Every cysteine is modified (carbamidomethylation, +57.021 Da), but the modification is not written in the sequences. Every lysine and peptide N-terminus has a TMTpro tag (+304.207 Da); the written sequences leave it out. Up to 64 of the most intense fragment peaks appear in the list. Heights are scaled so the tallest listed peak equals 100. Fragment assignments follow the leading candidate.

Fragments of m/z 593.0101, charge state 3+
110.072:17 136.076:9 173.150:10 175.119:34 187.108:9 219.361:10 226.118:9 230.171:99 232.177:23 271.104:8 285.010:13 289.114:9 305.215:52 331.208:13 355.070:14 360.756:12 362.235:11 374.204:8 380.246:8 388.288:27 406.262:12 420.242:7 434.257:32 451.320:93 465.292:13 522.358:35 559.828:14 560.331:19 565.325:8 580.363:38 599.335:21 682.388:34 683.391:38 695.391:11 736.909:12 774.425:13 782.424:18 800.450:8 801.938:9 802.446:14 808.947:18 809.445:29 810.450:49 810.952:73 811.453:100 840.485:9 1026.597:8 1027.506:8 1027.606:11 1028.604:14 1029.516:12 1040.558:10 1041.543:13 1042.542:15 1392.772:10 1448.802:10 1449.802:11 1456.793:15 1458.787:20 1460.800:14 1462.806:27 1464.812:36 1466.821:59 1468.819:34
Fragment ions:
451.32 y1
580.36 y2
695.39 y3
782.42 y4
434.26 b1
599.34 b5^2
406.26 a1
305.22 intact tag
Interpretation: EKESDEK
Assignment confidence: 99%
Lower-ranked matches: none in contention
Mods: only the fixed ones; Calculated monoisotopic mass: 1776.0087 Da; Matched intensity: 19%; Cleavages seen: 5 of 6; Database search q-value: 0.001; Residues whose order the peaks leave open: K2-E3

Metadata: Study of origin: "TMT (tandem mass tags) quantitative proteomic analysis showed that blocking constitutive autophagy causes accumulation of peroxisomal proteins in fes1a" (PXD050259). The sample was obtained from Arabidopsis thaliana. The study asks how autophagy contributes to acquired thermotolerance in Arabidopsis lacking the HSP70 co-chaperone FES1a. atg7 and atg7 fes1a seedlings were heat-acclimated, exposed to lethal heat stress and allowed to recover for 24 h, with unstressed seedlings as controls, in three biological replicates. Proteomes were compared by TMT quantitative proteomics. Digestion: trypsin. Setup: Q Exactive HF, HCD.